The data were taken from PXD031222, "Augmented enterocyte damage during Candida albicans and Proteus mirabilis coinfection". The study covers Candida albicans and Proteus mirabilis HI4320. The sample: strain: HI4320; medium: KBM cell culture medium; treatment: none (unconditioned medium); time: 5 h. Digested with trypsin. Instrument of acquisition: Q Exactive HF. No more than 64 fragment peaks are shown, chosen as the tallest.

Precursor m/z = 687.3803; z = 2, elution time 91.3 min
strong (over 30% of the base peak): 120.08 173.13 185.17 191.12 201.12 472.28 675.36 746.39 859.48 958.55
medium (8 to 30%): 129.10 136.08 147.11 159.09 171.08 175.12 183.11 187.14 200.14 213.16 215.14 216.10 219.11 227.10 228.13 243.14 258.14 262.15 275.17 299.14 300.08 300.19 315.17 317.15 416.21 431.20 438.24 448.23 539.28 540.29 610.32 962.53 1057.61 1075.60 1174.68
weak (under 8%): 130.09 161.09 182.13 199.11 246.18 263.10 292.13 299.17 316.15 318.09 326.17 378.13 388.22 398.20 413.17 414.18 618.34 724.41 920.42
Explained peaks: 859.48 -> y8 | 958.55 -> y9 | 746.39 -> y7 | 675.36 -> y6 | 317.15 -> b3 | 416.21 -> b4 | 175.12 -> y1 | 1057.61 -> y10 | 299.14 -> b3-H2O | 159.09 -> W immonium | 431.20 -> y3-NH3 | 228.13 -> internal GGI | 171.08 -> b2-H2O | 262.15 -> y2 | 448.23 -> y3 | 315.17 -> internal SQV | 618.34 -> y5 | 161.09 -> a2 | 398.20 -> b4-H2O | 388.22 -> a4 | 299.17 -> internal LAGG
Best hit: TSQVVLAGGIWSR
Match confidence: 99%
Mods: none
Formula: C61H100N18O18
Theoretical neutral mass: 1372.7463 Da
Precursor mass error: -0.2 ppm
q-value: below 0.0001
Observed mass: 1372.746 Da
Stretches of unproven order: T1-Q3, G9-I10